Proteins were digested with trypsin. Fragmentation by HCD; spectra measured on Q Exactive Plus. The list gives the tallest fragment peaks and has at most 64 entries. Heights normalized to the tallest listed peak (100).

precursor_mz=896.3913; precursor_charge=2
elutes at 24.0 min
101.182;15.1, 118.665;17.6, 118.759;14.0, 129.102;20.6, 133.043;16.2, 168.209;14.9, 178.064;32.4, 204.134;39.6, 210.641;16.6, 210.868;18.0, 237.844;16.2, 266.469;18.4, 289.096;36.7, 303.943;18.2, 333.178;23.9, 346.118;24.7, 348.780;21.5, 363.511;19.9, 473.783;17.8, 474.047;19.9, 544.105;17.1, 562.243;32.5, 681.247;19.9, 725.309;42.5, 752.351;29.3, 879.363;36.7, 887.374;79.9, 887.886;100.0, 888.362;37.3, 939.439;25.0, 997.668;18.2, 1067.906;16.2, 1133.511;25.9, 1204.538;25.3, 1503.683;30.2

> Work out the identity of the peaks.
204.134 -> y2 +GK; 333.178 -> y3 +E; 562.243 -> y5 +ND; 725.309 -> y6 +Y; 939.439 -> y8 +TI; 1133.511 -> y10 +GH; 1503.683 -> y15; 752.351 -> y15²⁺; 289.096 -> b2 +C(cam)Q; 346.118 -> b3 +G; 129.102 -> y1-H2O; 133.043 -> a1; 887.374 -> p-H2O²⁺

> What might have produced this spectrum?
#1 C(cam)QGGANAGHTIYNDEGK (prob. 99%)

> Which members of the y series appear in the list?
y2, y3, y5, y6, y8, y10 and y15.

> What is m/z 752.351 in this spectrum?
The ion at m/z 752.351 is y15²⁺, corresponding to the last 15 residues (GGANAGHTIYNDEGK), charge 2+.

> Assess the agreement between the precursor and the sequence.
Since the calculated m/z is 896.3894, the error works out to +2.1 ppm.